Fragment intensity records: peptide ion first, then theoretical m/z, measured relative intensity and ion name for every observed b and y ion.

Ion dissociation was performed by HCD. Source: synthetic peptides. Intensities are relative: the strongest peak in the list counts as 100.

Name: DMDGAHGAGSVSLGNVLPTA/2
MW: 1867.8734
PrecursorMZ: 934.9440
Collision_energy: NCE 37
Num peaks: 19
191.103 33 y2
247.075 3 b2
288.155 100 y3
401.239 10 y4
419.123 2 b4
490.160 2 b5
543.219 5 b12^2+
627.219 18 b6
684.241 16 b7
755.278 18 b8
812.299 9 b9
871.488 8 y9
899.331 14 b10
998.400 11 b11
1085.432 12 b12
1198.516 3 b13
1255.537 6 b14
1369.580 10 b15
1468.649 3 b16

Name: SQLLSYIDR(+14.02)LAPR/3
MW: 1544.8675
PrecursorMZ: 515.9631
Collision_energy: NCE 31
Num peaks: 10
175.119 2 y1
216.098 36 b2
272.172 2 y2
313.708 13 y5^2+
329.182 8 b3
427.764 2 y7^2+
509.296 7 y8^2+
552.812 43 y9^2+
609.354 60 y10^2+
665.896 100 y11^2+

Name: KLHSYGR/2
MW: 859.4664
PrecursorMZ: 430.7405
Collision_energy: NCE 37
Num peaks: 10
175.119 24 y1
232.140 7 y2
242.186 5 b2
310.151 59 y5^2+
366.693 4 y6^2+
379.245 2 b3
395.204 21 y3
482.236 100 y4
619.295 66 y5
732.379 32 y6

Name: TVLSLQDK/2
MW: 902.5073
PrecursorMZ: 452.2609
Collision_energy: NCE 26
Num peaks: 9
201.123 44 b2
262.140 3 y2
314.207 3 b3
352.203 3 y6^2+
390.198 4 y3
503.282 7 y4
590.314 28 y5
703.398 100 y6
802.467 2 y7

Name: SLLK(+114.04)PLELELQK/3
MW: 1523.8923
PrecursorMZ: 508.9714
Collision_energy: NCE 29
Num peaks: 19
147.113 10 y1
201.123 52 b2
275.171 9 y2
278.676 5 b4^2+
314.207 7 b3
315.695 2 y5^2+
388.255 19 y3
485.284 24 y8^2+
517.298 22 y4
556.345 7 b4
606.353 33 y9^2+
630.382 33 y5
653.398 3 b5
662.895 22 y10^2+
759.425 31 y6
766.482 3 b6
872.509 11 y7
895.525 8 b7
969.562 100 y8

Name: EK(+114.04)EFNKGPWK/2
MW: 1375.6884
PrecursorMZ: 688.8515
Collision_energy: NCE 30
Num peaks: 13
147.113 43 y1
333.192 13 y2
372.188 29 b2
430.245 12 y3
487.266 69 y4
615.361 24 y5
624.330 46 y9^2+
729.404 36 y6
762.342 23 b5
876.473 53 y7
947.458 15 b7
1005.515 100 y8
1230.590 13 b9

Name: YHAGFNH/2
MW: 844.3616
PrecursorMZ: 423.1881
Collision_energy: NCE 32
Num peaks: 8
156.077 93 y1
270.120 26 y2
301.130 100 b2
341.656 37 y6^2+
372.167 22 b3
429.188 7 b4
474.210 28 y4
545.247 61 y5

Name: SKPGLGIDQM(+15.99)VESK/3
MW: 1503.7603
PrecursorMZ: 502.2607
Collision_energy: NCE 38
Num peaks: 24
147.113 31 y1
157.097 2 b3^2+
216.134 68 b2
234.145 100 y2
327.203 2 b7^2+
363.187 39 y3
369.179 2 y6^2+
370.208 2 b4
462.256 51 y4
483.234 2 y8^2+
483.293 3 b5
540.314 29 b6
609.291 33 y5
645.324 3 y12^2+
653.398 6 b7
709.371 4 y13^2+
737.350 12 y6
768.425 8 b8
852.377 25 y7
896.484 6 b9
965.461 3 y8
1022.482 5 y9
1043.519 1 b10
1192.588 3 y11

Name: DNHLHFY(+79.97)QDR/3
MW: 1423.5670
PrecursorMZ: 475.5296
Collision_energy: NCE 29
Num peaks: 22
175.119 59 y1
184.072 2 b3^2+
230.077 13 b2
290.146 13 y2
309.143 19 b5^2+
367.136 30 b3
382.677 4 b6^2+
404.655 100 y5^2+
418.204 47 y3
473.184 71 y6^2+
480.220 24 b4
504.192 8 b7^2+
529.726 81 y7^2+
568.221 3 b8^2+
598.256 71 y8^2+
625.735 9 b9^2+
655.277 10 y9^2+
661.234 83 y4
764.347 3 b6
808.303 91 y5
945.361 35 y6
1058.446 3 y7

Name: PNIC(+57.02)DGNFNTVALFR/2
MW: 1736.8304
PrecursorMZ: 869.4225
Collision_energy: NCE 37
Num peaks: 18
175.119 17 y1
212.103 100 b2
322.187 10 y2
325.187 17 b3
435.271 8 y3
485.218 2 b4
506.309 18 y4
600.245 3 b5
605.377 8 y5
706.425 10 y6
820.468 14 y7
967.536 14 y8
1081.579 5 y9
1138.600 34 y10
1253.627 19 y11
1413.658 22 y12
1526.742 7 y13
1640.785 2 y14